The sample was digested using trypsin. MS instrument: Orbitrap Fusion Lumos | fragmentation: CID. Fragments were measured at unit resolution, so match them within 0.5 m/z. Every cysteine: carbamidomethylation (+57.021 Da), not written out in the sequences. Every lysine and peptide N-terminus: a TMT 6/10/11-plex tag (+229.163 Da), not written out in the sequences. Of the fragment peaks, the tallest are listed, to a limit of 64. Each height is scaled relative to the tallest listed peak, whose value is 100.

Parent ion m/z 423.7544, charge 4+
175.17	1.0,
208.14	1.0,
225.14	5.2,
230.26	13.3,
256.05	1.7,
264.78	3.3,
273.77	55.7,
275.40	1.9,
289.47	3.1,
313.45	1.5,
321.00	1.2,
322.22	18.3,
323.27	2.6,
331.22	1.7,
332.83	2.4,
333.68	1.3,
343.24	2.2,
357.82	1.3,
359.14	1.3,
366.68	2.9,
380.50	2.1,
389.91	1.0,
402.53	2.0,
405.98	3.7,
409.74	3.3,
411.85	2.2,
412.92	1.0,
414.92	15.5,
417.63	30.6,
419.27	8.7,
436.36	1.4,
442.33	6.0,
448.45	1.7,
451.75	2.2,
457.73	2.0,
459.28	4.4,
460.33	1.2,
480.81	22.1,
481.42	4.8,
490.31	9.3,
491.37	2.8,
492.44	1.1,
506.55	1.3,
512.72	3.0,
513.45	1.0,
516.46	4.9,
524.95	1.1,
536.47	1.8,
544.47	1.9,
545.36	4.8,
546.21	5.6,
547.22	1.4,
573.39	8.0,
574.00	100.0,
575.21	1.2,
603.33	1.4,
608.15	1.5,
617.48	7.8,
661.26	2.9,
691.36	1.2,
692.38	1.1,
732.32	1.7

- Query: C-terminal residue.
  Arginine (R)

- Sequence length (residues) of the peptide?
  10 amino acid residues.

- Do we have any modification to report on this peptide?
  None to report.

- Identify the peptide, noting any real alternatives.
  LFLKADSHFR, 0.99

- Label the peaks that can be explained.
  322.22 = y2 +FR | 459.28 = y3 +H | 230.26 = y3++ | 546.21 = y4 +S | 273.77 = y4++ | 661.26 = y5 +D | 366.68 = y6++ +A | 545.36 = y7++ +K | 343.24 = b1 +L | 490.31 = b2 +F | 480.81 = b4++ +LK | 516.46 = b5++ +A | 574.00 = b6++ +D | 617.48 = b7++ +S | 419.27 = precursor-H2O++++ | 460.33 = y3 M+1 | 491.37 = b2 M+1 | 547.22 = y4 M+1

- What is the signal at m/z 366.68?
  Assignment for m/z 366.68: y6++, i.e. the last 6 residues (ADSHFR), charge 2+.

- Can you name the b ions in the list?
  b1, b2, b4, b5, b6 and b7.

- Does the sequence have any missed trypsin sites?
  Missed after K4; count 1.